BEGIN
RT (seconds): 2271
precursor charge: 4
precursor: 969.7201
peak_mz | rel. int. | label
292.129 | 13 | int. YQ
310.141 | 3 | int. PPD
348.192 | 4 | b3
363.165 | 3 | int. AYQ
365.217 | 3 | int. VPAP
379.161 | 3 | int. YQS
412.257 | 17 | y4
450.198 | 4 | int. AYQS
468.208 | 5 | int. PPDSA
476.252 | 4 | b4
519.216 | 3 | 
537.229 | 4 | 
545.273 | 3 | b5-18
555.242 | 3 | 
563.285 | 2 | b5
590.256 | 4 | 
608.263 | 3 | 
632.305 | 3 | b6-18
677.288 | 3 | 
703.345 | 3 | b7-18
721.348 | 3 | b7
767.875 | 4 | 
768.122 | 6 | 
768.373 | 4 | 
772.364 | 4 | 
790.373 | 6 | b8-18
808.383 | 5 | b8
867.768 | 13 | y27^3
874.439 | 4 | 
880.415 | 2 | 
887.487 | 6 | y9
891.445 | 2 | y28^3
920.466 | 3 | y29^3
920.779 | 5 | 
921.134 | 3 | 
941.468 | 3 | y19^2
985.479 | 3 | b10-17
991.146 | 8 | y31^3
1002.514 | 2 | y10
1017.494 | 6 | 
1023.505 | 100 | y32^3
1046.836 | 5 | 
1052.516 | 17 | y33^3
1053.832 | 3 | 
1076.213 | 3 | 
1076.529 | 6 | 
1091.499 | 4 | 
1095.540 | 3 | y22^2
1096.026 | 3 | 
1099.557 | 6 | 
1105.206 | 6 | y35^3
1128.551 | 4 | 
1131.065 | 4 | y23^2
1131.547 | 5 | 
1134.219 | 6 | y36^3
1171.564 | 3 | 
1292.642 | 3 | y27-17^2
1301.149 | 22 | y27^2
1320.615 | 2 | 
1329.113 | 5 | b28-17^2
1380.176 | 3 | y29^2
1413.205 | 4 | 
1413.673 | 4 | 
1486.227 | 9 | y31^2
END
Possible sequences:
* IAYQSSASPPDSAPGSVANGHGGGRSQHTVDTTSSVPAPK	fairly confident
Mods: none | Molecular formula: C162H255N51O60 | Monoisotopic mass: 3874.8470 Da | Precursor mass error: +1.1 ppm | Intensity explained: 73% | Backbone bonds with an ion: 15 of 39 | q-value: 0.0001 | Residues whose order the peaks leave open: I1-Y3, S6-A7, P10-D11, P14-V17, N19-H21, G22-V30, T32-V36, P37-K40

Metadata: Organism of origin: Mus musculus. Sample details: strain: NRAS-mutated mouse melanoma cells; material: cultured melanoma cells; medium: HAM F-12 with 10% fetal bovine serum; extract: anti-ARAF immunoprecipitation, on-bead tryptic digest. The peptides come from proteins digested with trypsin. Instrument: Q Exactive HF-X, HCD.